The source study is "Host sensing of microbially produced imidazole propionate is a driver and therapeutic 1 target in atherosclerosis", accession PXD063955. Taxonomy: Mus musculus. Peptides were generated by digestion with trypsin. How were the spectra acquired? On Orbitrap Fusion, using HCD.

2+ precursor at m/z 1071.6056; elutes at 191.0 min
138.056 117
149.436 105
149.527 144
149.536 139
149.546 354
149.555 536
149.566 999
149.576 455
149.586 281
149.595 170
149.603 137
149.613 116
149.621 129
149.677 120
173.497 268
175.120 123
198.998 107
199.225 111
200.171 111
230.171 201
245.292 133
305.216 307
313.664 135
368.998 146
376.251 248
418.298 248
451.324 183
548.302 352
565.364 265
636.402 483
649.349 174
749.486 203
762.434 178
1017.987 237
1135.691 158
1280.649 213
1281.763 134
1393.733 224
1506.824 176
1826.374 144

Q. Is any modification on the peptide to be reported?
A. Affirmative: a TMTpro tag on the N-terminus, carbamidomethylation on C9 and a TMTpro tag on K15.

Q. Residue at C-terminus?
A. Lysine (K).

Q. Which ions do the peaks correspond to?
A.
| m/z | ion |
|---|---|
| 451.324 | y1 +K[TMTpro] |
| 565.364 | y2 +N |
| 636.402 | y3 +A |
| 749.486 | y4 +I |
| 1135.691 | y7 +C[Carbamidomethyl]LL |
| 376.251 | b1 +[TMTpro]-A |
| 548.302 | b3 +GD |
| 649.349 | b4 +T |
| 762.434 | b5 +L |
| 1280.649 | b10 |
| 1393.733 | b11 +L |
| 1506.824 | b12 +I |
| 305.216 | cleaved tag |

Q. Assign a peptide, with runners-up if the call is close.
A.
1. [TMTpro]-AGDTLSGTC[Carbamidomethyl]LLIANK[TMTpro] (very strong)

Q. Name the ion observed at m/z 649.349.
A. The ion at m/z 649.349 is b4, corresponding to the first 4 residues (AGDT), charge 1+.

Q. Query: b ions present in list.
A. b1, b3, b4, b5, b10, b11 and b12.

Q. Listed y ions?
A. y1, y2, y3, y4 and y7.

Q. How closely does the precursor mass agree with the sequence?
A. The m/z calculates to 1071.6078, so the error is -2.1 ppm.